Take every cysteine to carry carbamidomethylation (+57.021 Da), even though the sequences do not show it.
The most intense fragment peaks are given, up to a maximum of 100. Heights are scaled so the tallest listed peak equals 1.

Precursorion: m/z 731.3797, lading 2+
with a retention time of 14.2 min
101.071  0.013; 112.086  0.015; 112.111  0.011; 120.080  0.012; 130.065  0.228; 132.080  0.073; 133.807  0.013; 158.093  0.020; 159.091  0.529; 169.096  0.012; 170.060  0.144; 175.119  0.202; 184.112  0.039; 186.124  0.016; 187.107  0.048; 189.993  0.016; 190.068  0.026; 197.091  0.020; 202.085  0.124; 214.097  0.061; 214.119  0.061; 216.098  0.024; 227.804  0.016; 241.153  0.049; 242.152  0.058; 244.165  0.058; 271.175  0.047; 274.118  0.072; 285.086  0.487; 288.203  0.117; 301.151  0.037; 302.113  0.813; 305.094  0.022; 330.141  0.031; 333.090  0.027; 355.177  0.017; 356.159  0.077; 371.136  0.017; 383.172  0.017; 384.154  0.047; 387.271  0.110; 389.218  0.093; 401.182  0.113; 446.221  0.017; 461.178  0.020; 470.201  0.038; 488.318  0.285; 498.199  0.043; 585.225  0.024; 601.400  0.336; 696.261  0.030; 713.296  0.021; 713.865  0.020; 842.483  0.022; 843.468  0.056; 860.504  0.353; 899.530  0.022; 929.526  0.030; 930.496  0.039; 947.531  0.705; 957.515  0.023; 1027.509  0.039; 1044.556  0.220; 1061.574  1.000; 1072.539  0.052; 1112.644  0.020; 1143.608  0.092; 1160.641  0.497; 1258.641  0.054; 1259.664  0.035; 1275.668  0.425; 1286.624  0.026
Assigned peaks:
101.071: immonium Q
112.086: immonium R-NH3
158.093: y1-NH3
159.091: immonium W
175.119: y1
186.124: int. VN-CO
214.119: int. VN
216.098: int. SQ
271.175: y2-NH3
274.118: a2
288.203: y2
301.151: int. VNS
302.113: b2
330.141: int. NSQ
383.172: b3-H2O
387.271: y3
401.182: b3
461.178: int. NSQM
488.318: y4
498.199: b4-NH3
585.225: b5-NH3
601.400: y5
842.483: y7-H2O
843.468: y7-NH3
860.504: y7
929.526: y8-H2O
947.531: y8
1044.556: y9-NH3
1061.574: y9
1143.608: y10-NH3
1160.641: y10
1258.641: y11-NH3
1275.668: y11
Proposed sequence: WDVNSQMLTVLR
Confidence in the match: firm, 99%
Formula: C64H104N18O19S
Theoretical neutral mass: 1460.7446 Da
Error: +0.2 ppm
Explained intensity: 75%
Bond coverage: 10 of 11
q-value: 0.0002
Stretches of unproven order: Q6-M7

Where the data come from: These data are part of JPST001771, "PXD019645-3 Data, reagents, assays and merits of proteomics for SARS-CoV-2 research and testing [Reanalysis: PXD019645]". Peptides were generated by digestion with trypsin. Spectra were acquired on Orbitrap Fusion Lumos.